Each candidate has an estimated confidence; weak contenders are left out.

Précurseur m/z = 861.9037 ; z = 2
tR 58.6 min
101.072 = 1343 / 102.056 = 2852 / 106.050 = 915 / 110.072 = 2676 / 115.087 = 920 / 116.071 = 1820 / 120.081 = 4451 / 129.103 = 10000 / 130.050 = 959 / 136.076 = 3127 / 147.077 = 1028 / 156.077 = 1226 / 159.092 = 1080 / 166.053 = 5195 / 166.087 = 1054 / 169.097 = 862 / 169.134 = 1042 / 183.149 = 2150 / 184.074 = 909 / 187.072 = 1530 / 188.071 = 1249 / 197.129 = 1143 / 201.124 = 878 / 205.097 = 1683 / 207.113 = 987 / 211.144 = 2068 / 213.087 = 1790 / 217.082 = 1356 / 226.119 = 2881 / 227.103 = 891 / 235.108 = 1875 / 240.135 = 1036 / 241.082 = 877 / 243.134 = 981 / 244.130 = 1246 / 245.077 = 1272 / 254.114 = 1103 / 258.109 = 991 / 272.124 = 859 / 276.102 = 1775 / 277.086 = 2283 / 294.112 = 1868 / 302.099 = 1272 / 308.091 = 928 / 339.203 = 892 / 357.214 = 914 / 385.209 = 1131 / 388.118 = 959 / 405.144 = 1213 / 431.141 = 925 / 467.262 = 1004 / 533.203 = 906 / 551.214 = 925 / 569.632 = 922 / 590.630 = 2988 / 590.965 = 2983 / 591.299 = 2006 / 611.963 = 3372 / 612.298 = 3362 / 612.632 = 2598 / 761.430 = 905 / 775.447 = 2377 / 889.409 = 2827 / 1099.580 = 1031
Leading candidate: SSPLFTSNPQLQEQM[+15.9949]
Reliability: 90%
Molecular formula: C73H115N19O27S
Backbone bonds with an ion: 6 of 14
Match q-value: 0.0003
Protein: Ubiquilin-2 (Ubqln2, Q9QZM0)
Protein positions: 426-440
Stretches of unproven order: S1-P3, F5-N8, P9-L11, Q12-E13
Peak identities:
101.072 = 1343 [Imm-Q] / 102.056 = 2852 [Imm-E] / 106.050 = 915 [unknown] / 110.072 = 2676 [unknown] / 115.087 = 920 [unknown] / 116.071 = 1820 [unknown] / 120.081 = 4451 [Imm-F] / 129.103 = 10000 [unknown] / 130.050 = 959 [unknown] / 136.076 = 3127 [unknown] / 147.077 = 1028 [a2+] / 156.077 = 1226 [unknown] / 159.092 = 1080 [unknown] / 166.053 = 5195 [y1+] / 166.087 = 1054 [unknown] / 169.097 = 862 [unknown] / 169.134 = 1042 [unknown] / 183.149 = 2150 [unknown] / 184.074 = 909 [unknown] / 187.072 = 1530 [unknown] / 188.071 = 1249 [unknown] / 197.129 = 1143 [unknown] / 201.124 = 878 [unknown] / 205.097 = 1683 [unknown] / 207.113 = 987 [unknown] / 211.144 = 2068 [unknown] / 213.087 = 1790 [unknown] / 217.082 = 1356 [unknown] / 226.119 = 2881 [unknown] / 227.103 = 891 [unknown] / 235.108 = 1875 [unknown] / 240.135 = 1036 [unknown] / 241.082 = 877 [unknown] / 243.134 = 981 [unknown] / 244.130 = 1246 [a3+] / 245.077 = 1272 [unknown] / 254.114 = 1103 [b3-H2O+] / 258.109 = 991 [unknown] / 272.124 = 859 [b3+] / 276.102 = 1775 [y2-H2O+] / 277.086 = 2283 [y2-NH3+] / 294.112 = 1868 [y2+] / 302.099 = 1272 [unknown] / 308.091 = 928 [unknown] / 339.203 = 892 [int PQL] / 357.214 = 914 [a4+] / 385.209 = 1131 [b4+] / 388.118 = 959 [unknown] / 405.144 = 1213 [y3-H2O+] / 431.141 = 925 [unknown] / 467.262 = 1004 [int PQLQ] / 533.203 = 906 [y4-H2O+] / 551.214 = 925 [y4+] / 569.632 = 922 [unknown] / 590.630 = 2988 [unknown] / 590.965 = 2983 [unknown] / 591.299 = 2006 [unknown] / 611.963 = 3372 [unknown] / 612.298 = 3362 [unknown] / 612.632 = 2598 [unknown] / 761.430 = 905 [unknown] / 775.447 = 2377 [unknown] / 889.409 = 2827 [y7+] / 1099.580 = 1031 [unknown]

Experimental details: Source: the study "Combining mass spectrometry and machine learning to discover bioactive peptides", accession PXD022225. Taxon: Mus musculus. Peptidome map of seven metabolically active mouse tissues (liver, muscle, ileum, brain, pancreas, epididymal and subcutaneous fat) from four diabetes-research mouse groups: leptin receptor-deficient db/db versus db/+ on C57BL/KS, and C57BL/6J on low-fat versus high-fat diet, with 12 animals per group. The data were used to train a machine learning model that ranks candidate bioactive peptides, some of which were then tested for function. Experimental condition: material: brain; strain: C57BL/KS; genotype: Lepr db/+; health: lean control; time: age 15 weeks. The peptides went into the measurement without being digested by a protease. The data were collected using HCD fragmentation.